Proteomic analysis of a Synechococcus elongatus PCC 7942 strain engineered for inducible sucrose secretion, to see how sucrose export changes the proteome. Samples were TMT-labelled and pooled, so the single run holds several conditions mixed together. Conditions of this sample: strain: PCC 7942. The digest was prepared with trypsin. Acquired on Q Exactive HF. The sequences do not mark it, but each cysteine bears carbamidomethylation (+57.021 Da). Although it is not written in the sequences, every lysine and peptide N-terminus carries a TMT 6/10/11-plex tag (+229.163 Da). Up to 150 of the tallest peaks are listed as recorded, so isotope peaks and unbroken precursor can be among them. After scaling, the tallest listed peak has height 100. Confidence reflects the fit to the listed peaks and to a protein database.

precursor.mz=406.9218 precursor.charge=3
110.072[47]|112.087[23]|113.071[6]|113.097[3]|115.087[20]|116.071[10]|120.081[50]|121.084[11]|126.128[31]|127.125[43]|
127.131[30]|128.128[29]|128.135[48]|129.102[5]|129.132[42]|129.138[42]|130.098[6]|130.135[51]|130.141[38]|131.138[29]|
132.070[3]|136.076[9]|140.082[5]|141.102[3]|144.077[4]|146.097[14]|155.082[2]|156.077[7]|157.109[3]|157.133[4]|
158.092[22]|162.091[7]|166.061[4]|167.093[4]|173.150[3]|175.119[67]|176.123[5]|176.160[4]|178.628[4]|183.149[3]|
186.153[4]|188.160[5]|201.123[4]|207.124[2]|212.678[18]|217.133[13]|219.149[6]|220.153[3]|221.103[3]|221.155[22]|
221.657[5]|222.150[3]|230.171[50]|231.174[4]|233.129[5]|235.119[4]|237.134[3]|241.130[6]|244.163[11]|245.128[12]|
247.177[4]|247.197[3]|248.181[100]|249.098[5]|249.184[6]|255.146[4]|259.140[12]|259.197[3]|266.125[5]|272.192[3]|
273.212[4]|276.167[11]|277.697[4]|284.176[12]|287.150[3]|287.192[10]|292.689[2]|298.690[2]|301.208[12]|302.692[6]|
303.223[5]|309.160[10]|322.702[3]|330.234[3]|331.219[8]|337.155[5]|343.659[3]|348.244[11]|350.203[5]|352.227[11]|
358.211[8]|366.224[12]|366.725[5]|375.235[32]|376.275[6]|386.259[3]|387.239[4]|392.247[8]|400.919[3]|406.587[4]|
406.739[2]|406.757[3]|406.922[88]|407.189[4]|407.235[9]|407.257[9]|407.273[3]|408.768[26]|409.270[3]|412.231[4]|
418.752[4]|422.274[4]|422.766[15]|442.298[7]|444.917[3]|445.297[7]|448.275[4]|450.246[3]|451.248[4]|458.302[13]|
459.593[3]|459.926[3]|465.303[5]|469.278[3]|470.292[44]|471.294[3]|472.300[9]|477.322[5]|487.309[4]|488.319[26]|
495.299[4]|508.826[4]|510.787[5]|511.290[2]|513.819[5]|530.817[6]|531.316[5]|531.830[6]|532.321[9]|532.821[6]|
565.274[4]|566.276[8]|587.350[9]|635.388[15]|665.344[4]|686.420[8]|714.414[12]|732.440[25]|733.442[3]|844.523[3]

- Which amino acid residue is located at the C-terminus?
  Arginine (R)

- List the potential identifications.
  TRPFIVTR (0.99)

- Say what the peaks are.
  parent+++ 406.922
y1 175.119
tag reporter 130.135
imm F 120.081
cleaved tag 230.171
tag reporter 128.135
b2-NH3 470.292
tag reporter 127.125
tag reporter 129.132
tag reporter 129.138
tag reporter 130.141
y3 375.235
tag reporter 126.128
tag reporter 127.131
tag reporter 131.138
tag reporter 128.128
y4 488.319
y6 732.440
imm R-NH3 112.087
y1-NH3 158.092
b5++ 422.766
y5 635.388
y2-NH3 259.140
b4-NH3 714.414
b4++ 366.224
b3-NH3++ 284.176
imm F 13C 121.084
y2 276.167
b2++ 244.163
b6++ 472.300
parent+++ 13C 407.257
y3-NH3 358.211
b1 331.219
a1 303.223
b4++ 13C 366.725
y1 13C 176.123
b7-H2O++ 513.819
cleaved tag 13C 231.174
b5 844.523
y6 13C 733.442
parent-H2O+++ 400.919
y1-H2O 157.109
b2-NH3 13C 471.294
b3++ 292.689